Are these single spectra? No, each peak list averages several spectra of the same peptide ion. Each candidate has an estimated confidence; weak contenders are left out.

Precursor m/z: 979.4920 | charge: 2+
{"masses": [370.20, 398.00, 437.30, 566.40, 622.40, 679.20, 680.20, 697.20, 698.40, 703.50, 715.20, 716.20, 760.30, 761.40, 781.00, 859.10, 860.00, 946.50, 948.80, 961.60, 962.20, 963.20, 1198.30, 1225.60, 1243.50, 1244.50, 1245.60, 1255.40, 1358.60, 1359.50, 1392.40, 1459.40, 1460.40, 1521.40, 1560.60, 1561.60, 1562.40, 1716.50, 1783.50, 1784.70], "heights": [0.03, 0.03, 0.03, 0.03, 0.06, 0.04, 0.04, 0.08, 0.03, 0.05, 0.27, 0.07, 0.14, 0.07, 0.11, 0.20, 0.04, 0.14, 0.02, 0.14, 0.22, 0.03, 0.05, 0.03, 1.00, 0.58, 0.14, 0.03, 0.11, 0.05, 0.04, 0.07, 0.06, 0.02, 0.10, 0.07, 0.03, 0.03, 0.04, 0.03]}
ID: LQGVTTDPSLWGHEYVR [confident]
Molecular formula: C88H132N24O27 | Matched intensity: 81% | Bonds covered: 11 of 16 | Protein: 26S proteasome regulatory subunit rpn1 (rpn1, P87048) | Position in protein: 147-163 | Residues whose order the peaks leave open: L1-Q2, G3-V4, P8-L10, Y15-V16
Marked peaks:
mz,ion
437.30,y3 +YVR
566.40,y4 +E
760.30,y6 +GH
946.50,y7 +W
1243.50,y10 +PSL
622.40,y10++
1358.60,y11 +D
1459.40,y12 +T
1560.60,y13 +T
781.00,y13++
859.10,y15++ +GV
398.00,b4
715.20,b7 +TTD
1198.30,b11
1255.40,b12 +G
1392.40,b13 +H
1521.40,b14 +E
1783.50,b16 +YV
1225.60,y10-H2O
697.20,b7-H2O
370.20,a4
716.20,b7 isotope
761.40,y6 isotope
1244.50,y10 isotope
1359.50,y11 isotope
1460.40,y12 isotope
1561.60,y13 isotope
1784.70,b16 isotope

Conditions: Origin (species): Schizosaccharomyces pombe. The experiment used CID for fragmentation. Low-resolution MS/MS; allow 0.5 m/z on fragment masses.